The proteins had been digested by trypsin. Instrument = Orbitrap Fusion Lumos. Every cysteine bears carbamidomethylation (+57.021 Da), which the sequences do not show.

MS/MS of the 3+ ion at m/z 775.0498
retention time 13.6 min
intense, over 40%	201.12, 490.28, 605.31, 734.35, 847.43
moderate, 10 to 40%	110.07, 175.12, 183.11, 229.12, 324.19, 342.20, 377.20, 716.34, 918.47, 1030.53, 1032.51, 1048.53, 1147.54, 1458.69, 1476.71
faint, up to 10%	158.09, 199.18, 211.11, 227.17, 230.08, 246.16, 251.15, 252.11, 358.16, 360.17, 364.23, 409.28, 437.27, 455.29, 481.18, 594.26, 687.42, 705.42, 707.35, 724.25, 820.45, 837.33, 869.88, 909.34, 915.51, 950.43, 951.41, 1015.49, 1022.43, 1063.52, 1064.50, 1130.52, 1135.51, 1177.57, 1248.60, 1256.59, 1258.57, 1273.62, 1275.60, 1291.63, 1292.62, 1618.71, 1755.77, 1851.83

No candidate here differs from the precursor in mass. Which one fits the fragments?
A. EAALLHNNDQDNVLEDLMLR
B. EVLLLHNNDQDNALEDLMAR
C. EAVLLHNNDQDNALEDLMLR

The answer is EVLLLHNNDQDNALEDLMAR, option B.

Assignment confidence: secure, 99%
Ions assigned: 175.12: y_1; 246.16: y_2; 377.20: y_3; 490.28: y_4; 605.31: y_5; 734.35: y_6; 847.43: y_7; 918.47: y_8; 1032.51: y_9; 1147.54: y_10; 1275.60: y_11; 1618.71: y_14; 1755.77: y_15; 229.12: b_2; 342.20: b_3; 455.29: b_4; 705.42: b_6; 1048.53: b_9; 1291.63: b_11; 1476.71: b_13; 158.09: y_1-NH3; 360.17: y_3-NH3; 716.34: y_6-H2O; 1015.49: y_9-NH3; 1130.52: y_10-NH3; 1258.57: y_11-NH3; 869.88: y_15-NH3^2; 1851.83: y_16-NH3; 211.11: b_2-H2O; 324.19: b_3-H2O; 437.27: b_4-H2O; 687.42: b_6-H2O; 915.51: b_8-H2O; 1030.53: b_9-H2O; 1273.62: b_11-H2O; 1458.69: b_13-H2O; 201.12: a_2; 199.18: int LL-CO; 227.17: int LL; 230.08: int ND; 251.15: int LH; 252.11: int HN; 358.16: int LED; 364.23: int LLH; 481.18: int HNND; 110.07: Imm-H